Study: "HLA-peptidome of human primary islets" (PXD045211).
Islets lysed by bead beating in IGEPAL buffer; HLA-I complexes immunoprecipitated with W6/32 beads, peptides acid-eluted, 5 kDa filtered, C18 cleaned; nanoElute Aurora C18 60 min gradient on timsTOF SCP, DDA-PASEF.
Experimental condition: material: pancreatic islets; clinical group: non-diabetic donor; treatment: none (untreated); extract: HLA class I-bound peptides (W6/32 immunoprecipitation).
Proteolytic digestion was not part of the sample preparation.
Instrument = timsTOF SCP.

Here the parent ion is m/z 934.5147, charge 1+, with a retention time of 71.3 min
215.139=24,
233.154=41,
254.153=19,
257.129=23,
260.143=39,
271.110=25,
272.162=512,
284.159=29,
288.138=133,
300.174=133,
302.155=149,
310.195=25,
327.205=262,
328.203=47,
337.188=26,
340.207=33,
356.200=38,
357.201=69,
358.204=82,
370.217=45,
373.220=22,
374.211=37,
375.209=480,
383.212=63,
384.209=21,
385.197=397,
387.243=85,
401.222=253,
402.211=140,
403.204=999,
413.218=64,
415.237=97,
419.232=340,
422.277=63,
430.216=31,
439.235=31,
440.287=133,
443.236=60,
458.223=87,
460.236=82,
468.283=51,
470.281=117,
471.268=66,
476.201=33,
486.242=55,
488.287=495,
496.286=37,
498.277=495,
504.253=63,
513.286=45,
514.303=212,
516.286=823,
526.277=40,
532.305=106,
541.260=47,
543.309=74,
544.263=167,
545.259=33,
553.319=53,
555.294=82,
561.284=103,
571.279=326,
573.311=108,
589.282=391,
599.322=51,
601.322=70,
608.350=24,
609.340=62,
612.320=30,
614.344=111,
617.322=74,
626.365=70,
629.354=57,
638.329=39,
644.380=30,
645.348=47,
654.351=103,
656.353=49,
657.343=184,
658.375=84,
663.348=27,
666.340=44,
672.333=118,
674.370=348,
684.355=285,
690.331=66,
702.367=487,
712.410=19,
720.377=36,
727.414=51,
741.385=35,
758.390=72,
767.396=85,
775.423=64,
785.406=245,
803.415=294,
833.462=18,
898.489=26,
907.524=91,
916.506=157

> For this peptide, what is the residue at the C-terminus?
It is leucine or isoleucine (L/I).

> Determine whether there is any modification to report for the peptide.
Nope.

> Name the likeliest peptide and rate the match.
{"TLGMIWTI": 0.99}

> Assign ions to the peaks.
215.14: b2; 233.15: y2; 260.14: internal WT-CO; 272.16: b3; 288.14: internal WT; 300.17: internal IW; 302.16: internal LGM; 375.21: a4; 385.20: b4-H2O; 401.22: y3-H2O; 403.20: b4; 415.24: internal LGMI; 419.23: y3; 488.29: a5; 498.28: b5-H2O; 514.30: y4-H2O; 516.29: b5; 532.31: y4; 645.35: y5-H2O; 663.35: y5; 674.37: a6; 684.36: b6-H2O; 702.37: b6; 720.38: y6; 775.42: a7; 785.41: b7-H2O; 803.42: b7; 833.46: y7; 916.51: prec-H2O

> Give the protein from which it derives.
Alpha-actinin-1 (ACTN1, P12814), residues 123 to 130 (shared; other genes: 3).

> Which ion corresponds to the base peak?
The identity of the m/z 403.204 peak is b4: the first 4 residues (TLGM), charge 1+.